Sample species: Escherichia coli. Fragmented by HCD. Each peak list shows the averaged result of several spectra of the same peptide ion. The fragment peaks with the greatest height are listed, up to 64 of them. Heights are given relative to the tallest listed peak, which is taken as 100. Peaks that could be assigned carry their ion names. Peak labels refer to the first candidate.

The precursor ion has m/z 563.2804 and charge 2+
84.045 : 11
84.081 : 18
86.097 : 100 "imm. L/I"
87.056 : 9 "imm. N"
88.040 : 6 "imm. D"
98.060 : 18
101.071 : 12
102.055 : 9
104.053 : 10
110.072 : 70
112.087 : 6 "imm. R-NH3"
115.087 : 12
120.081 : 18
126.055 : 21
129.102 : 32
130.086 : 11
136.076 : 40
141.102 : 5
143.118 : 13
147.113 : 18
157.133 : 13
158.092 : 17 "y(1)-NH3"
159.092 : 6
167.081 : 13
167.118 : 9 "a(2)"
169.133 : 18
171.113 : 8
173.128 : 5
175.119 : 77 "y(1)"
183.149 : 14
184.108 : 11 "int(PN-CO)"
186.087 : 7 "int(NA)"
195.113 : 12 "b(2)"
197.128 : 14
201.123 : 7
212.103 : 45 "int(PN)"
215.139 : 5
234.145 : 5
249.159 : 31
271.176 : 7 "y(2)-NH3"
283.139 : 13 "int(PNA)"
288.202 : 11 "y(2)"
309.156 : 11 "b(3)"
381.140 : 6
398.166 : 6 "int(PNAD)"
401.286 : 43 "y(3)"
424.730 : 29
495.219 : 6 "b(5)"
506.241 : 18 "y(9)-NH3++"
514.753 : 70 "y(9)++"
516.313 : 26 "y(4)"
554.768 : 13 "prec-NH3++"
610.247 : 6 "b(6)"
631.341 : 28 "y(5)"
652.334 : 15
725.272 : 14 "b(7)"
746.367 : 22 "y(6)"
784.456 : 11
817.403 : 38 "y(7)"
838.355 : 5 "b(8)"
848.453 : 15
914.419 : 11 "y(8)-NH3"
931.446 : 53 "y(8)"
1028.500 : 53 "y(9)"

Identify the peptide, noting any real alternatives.
PPNADDDLLR
Assignment confidence: 99%

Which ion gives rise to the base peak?
Identity of m/z 86.097: imm. L/I - the immonium ion of leucine or isoleucine.

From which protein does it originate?
Tryptophan synthase alpha chain (trpA, P0A877), residues 155 to 164.

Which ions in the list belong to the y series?
y1, y2, y3, y4, y5, y6, y7, y8 and y9.

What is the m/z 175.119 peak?
mz=175.119; ion=y(1); description=the last residue (R), charge 1+